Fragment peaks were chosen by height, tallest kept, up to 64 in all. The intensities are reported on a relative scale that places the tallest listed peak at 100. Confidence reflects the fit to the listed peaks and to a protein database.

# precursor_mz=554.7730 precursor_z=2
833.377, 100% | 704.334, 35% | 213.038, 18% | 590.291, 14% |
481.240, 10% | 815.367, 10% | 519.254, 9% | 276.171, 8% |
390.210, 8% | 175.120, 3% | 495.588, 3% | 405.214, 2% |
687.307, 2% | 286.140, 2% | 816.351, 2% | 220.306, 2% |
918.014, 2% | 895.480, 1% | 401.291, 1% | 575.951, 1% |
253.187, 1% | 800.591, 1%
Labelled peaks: 175.120 is y1 +R; 390.210 is y3 +QS; 704.334 is y6 +NAE; 833.377 is y7 +E; 481.240 is y8++ +K; 276.171 is b2 +FK; 405.214 is b3 +E; 519.254 is b4 +N; 590.291 is b5 +A; 687.307 is y6-NH3; 815.367 is y7-H2O; 816.351 is y7-NH3
Peptide call: FKENAEQSR
ID confidence: very high
Explained intensity: 86%
Backbone bonds with an ion: 7 of 8
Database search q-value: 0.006
Source protein: Antithrombin-III (SERPINC1, P01008)
Protein's organism: Homo sapiens
Neutral mass: 1107.531 Da
Termini: one end was not made by the enzyme
Stretches of unproven order: Q7-S8

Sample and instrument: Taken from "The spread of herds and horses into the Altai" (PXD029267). organism=Homo sapiens. Ancient human dental calculus from Bronze and Iron Age burials was analysed by shotgun proteomics to detect dietary (dairy) proteins and their animal sources over time. Samples span the Early Bronze Age to the Late Iron Age, and some individuals were extracted twice with different protocols. The sample: material: dental calculus (ancient). Proteins were proteolysed with trypsin. The data come from Q Exactive HF.